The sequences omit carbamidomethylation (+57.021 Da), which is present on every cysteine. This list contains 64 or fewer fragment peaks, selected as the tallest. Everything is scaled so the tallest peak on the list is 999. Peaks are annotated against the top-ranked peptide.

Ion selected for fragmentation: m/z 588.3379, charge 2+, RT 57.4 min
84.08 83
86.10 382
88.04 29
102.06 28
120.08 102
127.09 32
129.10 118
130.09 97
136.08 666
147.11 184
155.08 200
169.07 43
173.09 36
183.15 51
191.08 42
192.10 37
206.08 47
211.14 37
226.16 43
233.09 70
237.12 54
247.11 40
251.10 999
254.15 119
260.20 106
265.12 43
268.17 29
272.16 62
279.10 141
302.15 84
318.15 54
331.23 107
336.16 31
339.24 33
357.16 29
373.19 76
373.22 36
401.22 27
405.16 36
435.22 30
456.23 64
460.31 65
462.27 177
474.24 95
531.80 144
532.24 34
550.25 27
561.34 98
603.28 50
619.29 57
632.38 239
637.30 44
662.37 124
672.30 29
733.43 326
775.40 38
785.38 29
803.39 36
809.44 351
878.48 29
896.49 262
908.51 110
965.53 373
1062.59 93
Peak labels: imm(L/I) 86.10 | y9 965.53 | y7 809.44 | y1 147.11 | y10++ 531.80 | y6 662.37 | int. PGV 254.15 | y1-H2O 129.10 | y8 908.51 | y2 260.20 | imm(F) 120.08 | y1-NH3 130.09 | y10 1062.59 | imm(K-NH3) 84.08 | y4 460.31 | a2 183.15 | int. PGVFSD 603.28 | a8 775.40 | b2 211.14 | b8 803.39 | imm(D) 88.04 | b8-H2O 785.38 | b3 268.17 | int. PGVF 401.22
Match: IPGVFSDSLIK
Posterior probability: 99%
Molecular formula: C55H90N12O16 | Calculated mass: 1174.6598 Da
Probable second peptide in the scan: DYYTAVMAIK (2+, m/z 587.80): b2 279.10 | y3 331.23 | y4 462.27 | y5 561.34 | y6 632.38 | y7 733.43 | y8 896.49

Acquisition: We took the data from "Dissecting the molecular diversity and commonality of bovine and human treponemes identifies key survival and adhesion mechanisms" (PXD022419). The digestion used trypsin. Source instrument: Q Exactive.